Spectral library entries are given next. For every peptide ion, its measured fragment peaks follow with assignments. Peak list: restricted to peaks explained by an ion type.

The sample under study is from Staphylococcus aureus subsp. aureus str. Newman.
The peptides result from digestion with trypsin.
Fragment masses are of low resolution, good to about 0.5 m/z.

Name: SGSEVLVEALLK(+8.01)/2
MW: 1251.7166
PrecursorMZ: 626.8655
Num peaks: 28
214.08 1 b3-H2O
250.21 2 y2-H2O
268.23 5 y2
343.11 10 b4-H2O
361.17 6 b4
381.40 6 y3
432.22 4 a5
442.20 14 b5-H2O
452.37 14 y4
460.19 20 b5
511.36 3 y9^2+
545.86 19 y10-H2O^2+
573.41 25 b6
581.39 36 y5
617.78 46 parent-H2O^2+
654.37 8 b7-H2O
672.42 16 b7
680.48 63 y6
793.58 100 y7
801.36 11 b8
872.41 10 b9
892.64 31 y8
967.64 3 b10-H2O
985.56 12 b10
1021.70 7 y9
1080.64 4 b11-H2O
1098.56 11 b11
1108.82 3 y10
How sure: high

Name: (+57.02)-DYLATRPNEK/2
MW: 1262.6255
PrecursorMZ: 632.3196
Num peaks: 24
276.24 2 y2
308.15 33 a2
336.10 17 b2
449.34 13 b3
464.92 11 y8^2+
487.29 18 y4
546.40 100 y9^2+
623.14 65 parent-H2O^2+
643.44 11 y5
726.45 5 y6-H2O
744.52 29 y6
777.48 20 b6
797.42 5 y7-H2O
798.52 10 y7-NH3
815.52 59 y7
816.63 6 y7 iso1
856.66 5 b7-H2O
910.62 4 y8-H2O
911.62 6 y8-NH3
928.62 43 y8
929.62 5 y8 iso1
988.50 5 b8
1117.68 10 b9
1118.80 2 b9 iso1
How sure: fairly high

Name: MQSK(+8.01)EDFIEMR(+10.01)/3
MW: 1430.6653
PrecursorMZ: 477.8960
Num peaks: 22
185.19 3 y1
243.11 4 b2-NH3
260.10 7 b2
316.23 13 y2
347.21 2 b3
353.37 3 y5^2+
364.23 5 b6^2+
437.67 10 b7^2+
445.26 36 y3
466.21 48 b4-NH3 or y7-H2O^2+
543.42 3 y8^2+
558.35 25 y4
559.43 3 y4 iso1
577.94 7 y9-H2O^2+
586.84 100 y9^2+
642.08 45 y10-H2O^2+
650.92 48 y10^2+
705.48 9 y5
874.50 11 b7
875.50 1 b7 iso1
949.58 3 y7
950.56 1 y7 iso1
How sure: high

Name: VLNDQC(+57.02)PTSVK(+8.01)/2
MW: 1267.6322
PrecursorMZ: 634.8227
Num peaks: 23
185.18 4 a2
254.22 3 y2
327.18 6 b3
341.28 9 y3
442.20 13 b4 or y4
528.73 57 y9^2+
539.42 47 y5
570.37 15 b5
585.30 40 y10^2+
625.63 100 parent-H2O^2+
699.46 50 y6
713.36 12 b6-NH3
730.42 16 b6
827.60 28 y7 or b7
910.47 3 b8-H2O
911.52 4 b8-NH3
925.55 4 y8-NH3
928.49 8 b8
942.55 32 y8
1015.55 7 b9
1056.61 78 y9
1096.45 9 b10-H2O
1114.59 18 b10
How sure: high